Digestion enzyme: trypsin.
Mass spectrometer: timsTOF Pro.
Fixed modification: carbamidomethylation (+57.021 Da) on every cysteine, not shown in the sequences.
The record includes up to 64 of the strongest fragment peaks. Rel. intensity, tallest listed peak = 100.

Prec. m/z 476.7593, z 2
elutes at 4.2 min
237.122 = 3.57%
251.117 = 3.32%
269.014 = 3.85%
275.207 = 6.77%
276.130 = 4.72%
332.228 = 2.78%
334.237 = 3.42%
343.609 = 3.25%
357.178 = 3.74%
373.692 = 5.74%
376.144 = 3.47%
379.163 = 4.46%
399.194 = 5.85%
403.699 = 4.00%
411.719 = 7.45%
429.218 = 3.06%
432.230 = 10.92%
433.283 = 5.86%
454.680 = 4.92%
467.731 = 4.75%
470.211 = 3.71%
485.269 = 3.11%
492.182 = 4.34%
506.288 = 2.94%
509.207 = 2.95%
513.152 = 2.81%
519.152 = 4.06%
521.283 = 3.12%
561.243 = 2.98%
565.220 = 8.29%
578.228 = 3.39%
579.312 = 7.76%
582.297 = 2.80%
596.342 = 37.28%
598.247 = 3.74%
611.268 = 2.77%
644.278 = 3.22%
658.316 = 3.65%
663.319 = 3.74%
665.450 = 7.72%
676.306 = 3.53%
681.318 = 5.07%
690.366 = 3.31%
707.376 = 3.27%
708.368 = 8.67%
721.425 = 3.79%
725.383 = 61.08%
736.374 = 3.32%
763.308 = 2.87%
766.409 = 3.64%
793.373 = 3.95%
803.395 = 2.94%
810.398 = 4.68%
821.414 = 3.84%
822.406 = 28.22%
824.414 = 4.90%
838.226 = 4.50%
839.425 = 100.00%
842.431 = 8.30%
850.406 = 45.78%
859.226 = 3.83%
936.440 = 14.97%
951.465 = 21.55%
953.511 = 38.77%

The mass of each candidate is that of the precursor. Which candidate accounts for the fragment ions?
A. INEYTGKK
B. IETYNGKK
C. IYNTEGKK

It is A, INEYTGKK. Matches among the b and y ions: 8 for A, 4 for B and 4 for C.

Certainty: firm
Fragment annotation:
mz,ion
275.207,y2
332.228,y3
357.178,b3
403.699,b7 2+
433.283,y4
579.312,y5-NH3
596.342,y5
707.376,y6-H2O
708.368,y6-NH3
725.383,y6
821.414,y7-H2O
822.406,y7-NH3
839.425,y7